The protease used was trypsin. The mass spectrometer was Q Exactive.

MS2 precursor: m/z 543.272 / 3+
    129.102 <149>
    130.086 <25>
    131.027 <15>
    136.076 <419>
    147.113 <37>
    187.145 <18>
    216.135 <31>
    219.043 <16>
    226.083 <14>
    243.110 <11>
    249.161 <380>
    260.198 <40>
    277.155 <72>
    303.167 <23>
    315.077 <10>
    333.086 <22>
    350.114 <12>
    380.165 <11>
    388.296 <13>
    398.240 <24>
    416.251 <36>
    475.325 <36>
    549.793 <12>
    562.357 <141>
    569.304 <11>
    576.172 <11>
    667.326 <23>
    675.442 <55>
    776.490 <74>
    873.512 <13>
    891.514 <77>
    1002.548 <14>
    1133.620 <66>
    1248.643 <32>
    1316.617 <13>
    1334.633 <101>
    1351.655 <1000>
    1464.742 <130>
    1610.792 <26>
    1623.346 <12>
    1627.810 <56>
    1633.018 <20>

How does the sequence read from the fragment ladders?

The 3+ precursor at m/z 543.272 corresponds to a neutral mass of 1626.794 Da.

Beginning at water plus a proton (19.018), read the y ions from the C-terminus:
y1 147.113: +128.095 = K
y2 260.198: +113.085 = L/I
y3 388.296: +128.098 = K
y4 475.325: +87.029 = S
y5 562.357: +87.032 = S
y6 675.442: +113.085 = L/I
y7 776.490: +101.048 = T
y8 891.514: +115.024 = D
y10 1133.620: +242.106 = perhaps N + Q (order unknown)
y11 1248.643: +115.023 = D
y12 1351.655: +103.012 = C
y13 1464.742: +113.087 = L/I
Whole peptide (MH+) minus the last y ion: 163.06 = Y

b series | from N-terminus | start H+ (1.007):
b2 277.155: +276.148 = perhaps L/I + Y (order unknown)
b3 380.165: +103.010 = C

From these steps alone: YLCD(242.106 Da)DTLSSKLK. Leu and Ile weigh the same, so both are written L.

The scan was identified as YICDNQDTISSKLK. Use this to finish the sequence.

NQ accounts for the 242.106 gap (calc. 242.102).
The whole peptide comes to 1626.792 Da, against 1626.794 measured.

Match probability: 0.99
Annotation: y1 = 147.11, y2 = 260.20, y3 = 388.30, y4 = 475.33, y5 = 562.36, y6 = 675.44, y7 = 776.49, y8 = 891.51, y10 = 1133.62, y11 = 1248.64, y12 = 1351.66, y13 = 1464.74, b2 = 277.16, b3 = 380.17, y1-H2O = 129.10, y1-NH3 = 130.09, y8-H2O = 873.51, y9-NH3 = 1002.55, y12-NH3 = 1334.63, y12-H2O 2+ = 667.33, a2 = 249.16, precursor = 1627.81, int(SK) = 216.14, int(CD) = 219.04, int(NQ) = 243.11, int(SSK) = 303.17, int(CDN) = 333.09, int(ISSK) = 416.25, Imm-Y = 136.08